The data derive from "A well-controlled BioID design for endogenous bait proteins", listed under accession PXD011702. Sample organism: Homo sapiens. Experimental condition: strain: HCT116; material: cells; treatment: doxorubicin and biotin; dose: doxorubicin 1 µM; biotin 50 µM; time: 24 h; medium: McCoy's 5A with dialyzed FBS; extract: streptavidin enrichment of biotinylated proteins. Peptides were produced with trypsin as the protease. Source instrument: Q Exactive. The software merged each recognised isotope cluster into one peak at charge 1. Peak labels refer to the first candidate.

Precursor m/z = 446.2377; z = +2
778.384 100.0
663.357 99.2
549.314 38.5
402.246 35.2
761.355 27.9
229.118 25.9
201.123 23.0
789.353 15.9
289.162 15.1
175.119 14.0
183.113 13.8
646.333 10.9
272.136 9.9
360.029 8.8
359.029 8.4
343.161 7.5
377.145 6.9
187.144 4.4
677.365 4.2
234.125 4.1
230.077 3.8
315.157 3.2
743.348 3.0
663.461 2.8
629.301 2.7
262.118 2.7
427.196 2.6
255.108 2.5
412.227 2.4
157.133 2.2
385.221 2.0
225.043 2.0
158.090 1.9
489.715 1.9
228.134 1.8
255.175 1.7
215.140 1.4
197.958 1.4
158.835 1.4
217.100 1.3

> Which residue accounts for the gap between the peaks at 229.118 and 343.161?
The residue mass of asparagine (N) is 114.043, which matches the gap of 114.043.

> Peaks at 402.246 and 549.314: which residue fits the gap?
Spacing 147.068 -> phenylalanine (F), residue mass 147.068.

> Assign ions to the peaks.
- y1, 175.119
- y2, 289.162
- y3, 402.246
- y4, 549.314
- y5, 663.357
- y6, 778.384
- b2, 229.118
- b3, 343.161
- y1-17, 158.090
- y2-17, 272.136
- y3-17, 385.221
- y5-17, 646.333
- y6-17, 761.355
- a2, 201.123
- internal IN, 228.134
- internal DN, 230.077
- internal NF-28, 234.125
- internal NF, 262.118
- internal DNF, 377.145

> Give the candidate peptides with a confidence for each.
LDNFINR (0.99)

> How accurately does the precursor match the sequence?
Using the theoretical m/z of 446.2378, one obtains an error of -0.2 ppm.

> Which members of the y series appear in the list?
y1, y2, y3, y4, y5 and y6.

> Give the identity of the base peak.
What appears at m/z 778.384 is y6, namely the last 6 residues (DNFINR), charge 1+.